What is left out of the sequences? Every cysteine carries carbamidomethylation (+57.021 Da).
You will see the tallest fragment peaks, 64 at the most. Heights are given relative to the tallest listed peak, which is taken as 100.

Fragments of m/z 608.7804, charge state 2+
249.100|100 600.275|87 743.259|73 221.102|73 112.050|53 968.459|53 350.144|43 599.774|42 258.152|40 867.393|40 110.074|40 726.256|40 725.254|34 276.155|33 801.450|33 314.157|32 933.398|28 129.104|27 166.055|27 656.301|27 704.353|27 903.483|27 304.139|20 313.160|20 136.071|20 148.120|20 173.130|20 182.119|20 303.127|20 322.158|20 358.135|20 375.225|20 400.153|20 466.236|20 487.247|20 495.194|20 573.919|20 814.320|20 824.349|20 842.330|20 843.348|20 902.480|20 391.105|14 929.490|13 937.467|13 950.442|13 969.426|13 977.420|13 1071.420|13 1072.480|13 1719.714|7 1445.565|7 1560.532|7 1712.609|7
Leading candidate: (-17.03)-QHTYDDVVEK
Estimated confidence: secure
Modified residues: cyclisation to pyroglutamate on the N-terminus; Formula: C53H77N13O20; Calculated mass: 1215.5408 Da; Bond coverage: 6 of 9; Precursor neutral mass: 1215.546 Da; Stretches of unproven order: Q1-H2, E9-K10
Fragment assignments:
249.100|100[b2] 600.275|87[prec-NH3 2+] 743.259|73[b6] 221.102|73[a2] 112.050|53[?] 968.459|53[y8] 350.144|43[b3] 599.774|42[prec-H2O 2+] 258.152|40[y2-H2O] 867.393|40[y7] 110.074|40[immonium H] 726.256|40[b6-NH3] 725.254|34[b6-H2O] 276.155|33[y2] 801.450|33[?] 314.157|32[?] 933.398|28[?] 129.104|27[y1-H2O] 166.055|27[?] 656.301|27[?] 704.353|27[y6] 903.483|27[?] 304.139|20[?] 313.160|20[?] 136.071|20[?] 148.120|20[?] 173.130|20[?] 182.119|20[?] 303.127|20[?] 322.158|20[a3] 358.135|20[?] 375.225|20[y3] 400.153|20[?] 466.236|20[?] 487.247|20[?] 495.194|20[b4-H2O] 573.919|20[?] 814.320|20[?] 824.349|20[?] 842.330|20[b7] 843.348|20[?] 902.480|20[?] 391.105|14[?] 929.490|13[?] 937.467|13[?] 950.442|13[y8-H2O] 969.426|13[?] 977.420|13[?] 1071.420|13[?] 1072.480|13[?] 1719.714|7[?] 1445.565|7[?] 1560.532|7[?] 1712.609|7[?]

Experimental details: Species: Arabidopsis thaliana. The study examines how the Raf-like kinases Raf36 and Raf22, which act downstream of SnRK2 kinases, shape abscisic acid (ABA) signalling in Arabidopsis. Phosphoproteomes of wild-type and raf22raf36-1 double mutant plants were compared to find proteins phosphorylated downstream of these kinases. Protease used: trypsin. Instrument for these spectra: TripleTOF 5600.